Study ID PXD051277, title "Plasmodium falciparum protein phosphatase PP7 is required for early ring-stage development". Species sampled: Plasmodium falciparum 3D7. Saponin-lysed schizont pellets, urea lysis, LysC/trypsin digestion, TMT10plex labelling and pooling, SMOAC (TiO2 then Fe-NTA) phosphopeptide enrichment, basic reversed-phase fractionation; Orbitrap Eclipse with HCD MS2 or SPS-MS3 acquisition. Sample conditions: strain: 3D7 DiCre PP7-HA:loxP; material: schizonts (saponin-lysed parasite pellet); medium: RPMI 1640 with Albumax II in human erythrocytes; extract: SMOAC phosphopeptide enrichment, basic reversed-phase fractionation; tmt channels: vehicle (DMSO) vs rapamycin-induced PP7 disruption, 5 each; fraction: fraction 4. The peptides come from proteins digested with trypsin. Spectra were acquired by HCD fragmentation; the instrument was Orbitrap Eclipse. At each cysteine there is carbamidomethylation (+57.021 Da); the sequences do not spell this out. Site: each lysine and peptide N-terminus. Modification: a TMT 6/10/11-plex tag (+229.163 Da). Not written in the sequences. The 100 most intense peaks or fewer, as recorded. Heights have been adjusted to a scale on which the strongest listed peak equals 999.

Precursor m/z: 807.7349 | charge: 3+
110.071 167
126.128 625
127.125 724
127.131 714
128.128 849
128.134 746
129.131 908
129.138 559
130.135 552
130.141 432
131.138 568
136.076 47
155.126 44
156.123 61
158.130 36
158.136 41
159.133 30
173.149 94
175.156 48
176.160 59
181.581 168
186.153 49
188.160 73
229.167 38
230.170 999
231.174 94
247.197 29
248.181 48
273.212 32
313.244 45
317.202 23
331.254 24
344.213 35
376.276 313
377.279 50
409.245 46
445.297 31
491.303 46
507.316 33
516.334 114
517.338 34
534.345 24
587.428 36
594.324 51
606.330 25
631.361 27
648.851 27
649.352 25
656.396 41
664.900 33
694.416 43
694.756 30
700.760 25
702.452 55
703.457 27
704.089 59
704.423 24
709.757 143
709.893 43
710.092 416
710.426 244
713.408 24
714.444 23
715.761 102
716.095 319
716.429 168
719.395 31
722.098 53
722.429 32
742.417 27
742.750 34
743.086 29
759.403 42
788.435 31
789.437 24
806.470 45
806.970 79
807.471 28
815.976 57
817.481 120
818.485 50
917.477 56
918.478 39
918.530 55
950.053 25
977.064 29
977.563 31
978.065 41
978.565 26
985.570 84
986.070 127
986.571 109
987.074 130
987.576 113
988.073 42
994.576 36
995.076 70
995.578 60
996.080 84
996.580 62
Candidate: KDDIS[Phospho]AKS[Phospho]DAS[Phospho]K 70%; alternatively other 30%
Measured neutral mass: 2420.183 Da
Assigned peaks:
tag reporter: 126.13
tag reporter: 127.13
tag reporter: 127.13
tag reporter: 128.13
tag reporter: 128.13
tag reporter: 129.13
tag reporter: 129.14
tag reporter: 130.14
tag reporter: 130.14
tag reporter: 131.14
intact tag: 230.17
intact tag isotope: 231.17
y1+: 376.28
y1+ isotope: 377.28
b3++: 409.25
y2-H3PO4+: 445.30
y3-H3PO4+: 516.33
y3-H3PO4+ isotope: 517.34
b1+: 587.43
y4-H3PO4+: 631.36
b2+: 702.45
b2+ isotope: 703.46
b7-H3PO4++: 714.44
b3+: 817.48
b3+ isotope: 818.49